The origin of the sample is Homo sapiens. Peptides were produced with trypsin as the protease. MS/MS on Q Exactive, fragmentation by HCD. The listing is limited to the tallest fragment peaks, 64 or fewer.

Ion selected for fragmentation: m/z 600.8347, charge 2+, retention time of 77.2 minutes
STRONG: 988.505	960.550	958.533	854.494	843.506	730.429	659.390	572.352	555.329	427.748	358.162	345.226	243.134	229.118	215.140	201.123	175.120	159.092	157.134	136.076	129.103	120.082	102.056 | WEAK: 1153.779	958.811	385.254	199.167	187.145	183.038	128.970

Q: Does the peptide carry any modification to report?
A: None to report.

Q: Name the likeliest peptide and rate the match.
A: LEDLASQVGLR
How sure: confident, 99%

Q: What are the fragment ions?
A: 175.120 y1+, 345.226 y3+, 572.352 y5+, 659.390 y6+, 730.429 y7+, 843.506 y8+, 958.533 y9+, 243.134 b2+, 358.162 b3+, 555.329 y5-NH3+, 215.140 a2+, 201.123 int DL-CO, 229.118 int DL, 102.056 Imm-E

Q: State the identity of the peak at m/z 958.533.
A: The identity of the m/z 958.533 peak is y9+: the last 9 residues (DLASQVGLR), charge 1+.